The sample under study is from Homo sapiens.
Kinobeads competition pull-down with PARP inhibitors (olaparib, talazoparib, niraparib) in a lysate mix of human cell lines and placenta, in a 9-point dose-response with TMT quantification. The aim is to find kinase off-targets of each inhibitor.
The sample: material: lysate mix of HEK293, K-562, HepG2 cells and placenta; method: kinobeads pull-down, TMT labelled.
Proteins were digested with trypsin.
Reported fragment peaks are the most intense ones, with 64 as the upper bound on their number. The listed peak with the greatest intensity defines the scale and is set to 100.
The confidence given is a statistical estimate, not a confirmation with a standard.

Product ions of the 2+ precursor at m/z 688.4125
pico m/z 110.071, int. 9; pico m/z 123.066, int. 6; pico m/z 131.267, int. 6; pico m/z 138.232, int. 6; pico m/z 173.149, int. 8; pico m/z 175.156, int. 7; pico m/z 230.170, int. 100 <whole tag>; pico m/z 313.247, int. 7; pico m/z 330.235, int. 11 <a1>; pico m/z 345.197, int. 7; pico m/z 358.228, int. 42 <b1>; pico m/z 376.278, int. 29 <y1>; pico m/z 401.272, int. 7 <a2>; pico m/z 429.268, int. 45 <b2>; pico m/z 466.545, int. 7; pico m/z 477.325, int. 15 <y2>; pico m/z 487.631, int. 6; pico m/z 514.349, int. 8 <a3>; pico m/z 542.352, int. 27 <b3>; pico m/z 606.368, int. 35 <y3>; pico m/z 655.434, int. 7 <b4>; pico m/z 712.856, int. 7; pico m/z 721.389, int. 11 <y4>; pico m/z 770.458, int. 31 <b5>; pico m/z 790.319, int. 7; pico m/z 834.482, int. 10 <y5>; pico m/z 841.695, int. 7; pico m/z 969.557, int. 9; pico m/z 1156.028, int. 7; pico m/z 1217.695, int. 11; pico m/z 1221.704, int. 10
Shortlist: {"(+229.16)-QAILDETK(+229.16)": 0.99}
Modifications: a TMT 6/10/11-plex tag on the N-terminus and a TMT 6/10/11-plex tag on K8 | Elemental formula: C55[13C]8H108N12[15N]2O19 | Mass error: -1.4 ppm | Share of listed intensity explained: 75% | Cleavages seen: 7 of 7 | Source protein: Annexin A1 (ANXA1, P04083) | Residues: 325-332